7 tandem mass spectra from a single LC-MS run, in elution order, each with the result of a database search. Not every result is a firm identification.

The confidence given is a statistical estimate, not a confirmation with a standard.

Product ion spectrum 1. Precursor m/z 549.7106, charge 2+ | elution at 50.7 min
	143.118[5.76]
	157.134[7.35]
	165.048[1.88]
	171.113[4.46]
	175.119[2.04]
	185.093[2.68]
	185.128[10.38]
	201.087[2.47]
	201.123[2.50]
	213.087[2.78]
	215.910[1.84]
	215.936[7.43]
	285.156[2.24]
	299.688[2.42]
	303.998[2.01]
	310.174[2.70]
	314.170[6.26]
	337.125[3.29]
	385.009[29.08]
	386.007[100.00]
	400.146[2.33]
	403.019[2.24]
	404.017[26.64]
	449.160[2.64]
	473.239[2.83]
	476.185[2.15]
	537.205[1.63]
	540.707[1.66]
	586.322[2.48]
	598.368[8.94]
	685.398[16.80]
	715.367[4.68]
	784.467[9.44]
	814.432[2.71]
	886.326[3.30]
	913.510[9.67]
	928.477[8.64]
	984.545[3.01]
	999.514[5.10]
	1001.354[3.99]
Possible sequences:
#1 PDGYEHHDE [75%]
#2 something else [25%]
Peak labels:
1001.35	y8
886.33	y7
213.09	b2
185.09	a2
400.15	y3
476.19	b8^2
540.71	parent-18^2
537.21	y4

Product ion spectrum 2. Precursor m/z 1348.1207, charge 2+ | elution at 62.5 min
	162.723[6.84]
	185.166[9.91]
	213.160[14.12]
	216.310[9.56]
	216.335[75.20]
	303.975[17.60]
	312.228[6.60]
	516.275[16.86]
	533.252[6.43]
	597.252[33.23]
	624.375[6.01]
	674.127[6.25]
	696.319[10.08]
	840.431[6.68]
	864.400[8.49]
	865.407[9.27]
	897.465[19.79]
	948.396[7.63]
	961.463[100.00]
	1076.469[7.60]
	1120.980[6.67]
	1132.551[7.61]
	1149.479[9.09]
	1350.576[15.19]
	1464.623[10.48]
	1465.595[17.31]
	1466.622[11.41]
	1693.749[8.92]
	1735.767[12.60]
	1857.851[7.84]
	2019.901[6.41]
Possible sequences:
#1 VLVSGPATDYEVN[Deamidated]GTDDPPAVEM[Oxidation]SSK [90%]
Stretches of unproven order: V1-L2, S4-A7, T8-D9, Y10-E11, N13-D17, P19-A20, E22-K26
Peak labels:
961.46	y9
597.25	y5
897.47	y9-64
213.16	b2
1464.62	y14
696.32	y6
185.17	a2
865.41	y8+i
864.40	y8
1132.55	b11
840.43	b9
312.23	b3
533.25	y5-64
624.38	b7

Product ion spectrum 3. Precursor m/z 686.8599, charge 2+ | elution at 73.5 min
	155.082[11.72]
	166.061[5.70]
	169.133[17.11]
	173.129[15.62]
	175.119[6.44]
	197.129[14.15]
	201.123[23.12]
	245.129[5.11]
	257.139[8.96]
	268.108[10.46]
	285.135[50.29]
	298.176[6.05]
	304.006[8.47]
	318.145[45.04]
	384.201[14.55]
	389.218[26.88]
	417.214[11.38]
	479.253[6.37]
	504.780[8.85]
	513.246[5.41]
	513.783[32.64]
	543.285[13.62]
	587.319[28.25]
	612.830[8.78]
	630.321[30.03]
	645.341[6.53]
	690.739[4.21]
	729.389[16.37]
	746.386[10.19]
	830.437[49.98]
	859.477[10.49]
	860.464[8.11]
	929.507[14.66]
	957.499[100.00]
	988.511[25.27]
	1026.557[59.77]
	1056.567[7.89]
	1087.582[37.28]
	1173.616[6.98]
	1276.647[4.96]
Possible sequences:
#1 FHVEITPMLER at M+1 [99%]
Stretches of unproven order: P7-E10
Peak labels:
285.14	b2
1087.58	y9
988.51	y8
384.20	b3
859.48	y7
746.39	y6
257.14	a2
612.83	y10^2
645.34	y5
175.12	y1
513.25	b4

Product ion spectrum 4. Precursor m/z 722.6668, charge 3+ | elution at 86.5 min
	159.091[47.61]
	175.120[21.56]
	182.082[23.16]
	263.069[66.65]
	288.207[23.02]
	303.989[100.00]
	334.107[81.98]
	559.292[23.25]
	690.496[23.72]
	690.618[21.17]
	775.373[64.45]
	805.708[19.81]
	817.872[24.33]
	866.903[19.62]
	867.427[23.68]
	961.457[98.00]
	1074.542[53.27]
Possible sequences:
#1 M[Oxidation]DAVVEDSDLLWTDFHQK at M+1 [90%]
Stretches of unproven order: M1-D2, V5-L10, T13-D14, F15-K18
Peak labels:
961.46	y7
334.11	b3
263.07	b2
775.37	y6
1074.54	y8
159.09	immonium W
559.29	y4
866.90	y14^2

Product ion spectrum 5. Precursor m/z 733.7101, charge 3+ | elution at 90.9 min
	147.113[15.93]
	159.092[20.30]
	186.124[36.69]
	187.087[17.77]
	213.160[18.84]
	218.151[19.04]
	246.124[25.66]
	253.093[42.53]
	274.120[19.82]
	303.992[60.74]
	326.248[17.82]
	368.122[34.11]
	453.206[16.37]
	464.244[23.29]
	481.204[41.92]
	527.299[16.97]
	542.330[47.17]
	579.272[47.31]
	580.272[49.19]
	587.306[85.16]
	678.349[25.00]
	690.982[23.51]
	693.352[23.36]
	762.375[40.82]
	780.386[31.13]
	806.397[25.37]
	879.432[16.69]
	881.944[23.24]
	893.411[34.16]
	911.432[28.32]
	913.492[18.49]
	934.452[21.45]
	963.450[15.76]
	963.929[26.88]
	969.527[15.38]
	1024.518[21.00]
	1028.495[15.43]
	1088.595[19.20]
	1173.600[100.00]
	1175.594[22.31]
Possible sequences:
#1 DHDIVISMLPYSFHPQVAK at M+2 [99%]
Stretches of unproven order: D1-H2, P10-Y11, S12-H14, P15-V17
Peak labels:
1173.60	y10
587.31	y10^2
580.27	b5
542.33	y5
253.09	b2
481.20	b4
762.38	b7-18
893.41	b8-18
368.12	b3
780.39	b7
911.43	b8
693.35	b6
1024.52	b9
218.15	y2
213.16	int. IV
913.49	y8
453.21	a4
147.11	y1

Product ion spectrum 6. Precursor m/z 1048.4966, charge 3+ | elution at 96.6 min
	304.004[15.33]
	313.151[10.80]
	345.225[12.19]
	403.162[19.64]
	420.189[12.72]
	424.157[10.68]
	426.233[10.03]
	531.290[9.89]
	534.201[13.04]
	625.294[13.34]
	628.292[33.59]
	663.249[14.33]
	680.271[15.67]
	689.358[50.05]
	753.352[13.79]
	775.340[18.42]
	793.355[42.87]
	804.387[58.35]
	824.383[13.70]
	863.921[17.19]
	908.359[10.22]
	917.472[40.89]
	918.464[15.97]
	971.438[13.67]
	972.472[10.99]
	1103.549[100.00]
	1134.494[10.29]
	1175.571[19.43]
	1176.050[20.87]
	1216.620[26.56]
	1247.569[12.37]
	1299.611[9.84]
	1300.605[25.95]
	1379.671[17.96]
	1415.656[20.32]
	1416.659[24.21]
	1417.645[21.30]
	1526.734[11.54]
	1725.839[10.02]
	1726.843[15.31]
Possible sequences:
#1 QQYMELPQGDQVQAM[Oxidation]YIWIDGTGEGLR at M+1 [99%]
Stretches of unproven order: Q1-Y3, M4-E5, P7-V12, Q13-A14, M15-I17, G21-T22, G23-E24, G25-R27
Peak labels:
1103.55	y10
804.39	y8
689.36	y7
793.36	b6
917.47	y9
1417.65	b12
403.16	b3-17
1175.57	y21^2
775.34	b6-18
680.27	b5
1726.84	y15+i
663.25	b5-17
625.29	int. PQGDQV
534.20	b4-17
420.19	b3
345.23	y3
1526.73	y13
424.16	int. YME
1725.84	y15
531.29	y5

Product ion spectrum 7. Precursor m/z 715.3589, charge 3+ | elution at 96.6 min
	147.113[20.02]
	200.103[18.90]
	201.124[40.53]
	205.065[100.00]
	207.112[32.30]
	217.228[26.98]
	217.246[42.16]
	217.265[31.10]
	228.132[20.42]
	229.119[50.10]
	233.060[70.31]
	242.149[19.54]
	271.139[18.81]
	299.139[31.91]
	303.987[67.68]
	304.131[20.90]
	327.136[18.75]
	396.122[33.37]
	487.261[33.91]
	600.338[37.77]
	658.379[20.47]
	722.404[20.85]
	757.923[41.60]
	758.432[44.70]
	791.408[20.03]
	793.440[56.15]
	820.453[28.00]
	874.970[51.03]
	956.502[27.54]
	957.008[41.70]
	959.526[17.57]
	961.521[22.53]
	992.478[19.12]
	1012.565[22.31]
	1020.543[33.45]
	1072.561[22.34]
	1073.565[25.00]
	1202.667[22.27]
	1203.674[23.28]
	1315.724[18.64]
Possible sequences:
#1 AC[Carbamidomethyl]YYAAQIIQGLEHLHQK at M+1 [90%]
Stretches of unproven order: A1-C2, I9-Q10, G11-L12, E13-Q17
Peak labels:
793.44	y14^2
874.97	y15^2
957.01	y16^2+i
757.92	y13^2
956.50	y16^2
1073.57	y9-17+i
1203.67	y10+i
961.52	y8
1072.56	y9-17
1202.67	y10
722.40	y12^2
658.38	y11^2
791.41	y6
147.11	y1
271.14	int. AAQ
1315.72	y11

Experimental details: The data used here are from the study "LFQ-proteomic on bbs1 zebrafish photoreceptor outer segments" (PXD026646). The biological source of the sample is Danio rerio. Conditions of this sample: material: photoreceptor outer segments (retina); genotype: bbs1 knockout; time: adult, 5 months; extract: sucrose gradient enriched outer segments. Proteins were digested with trypsin. The mass spectrometer used was Q Exactive HF, with HCD as the fragmentation method.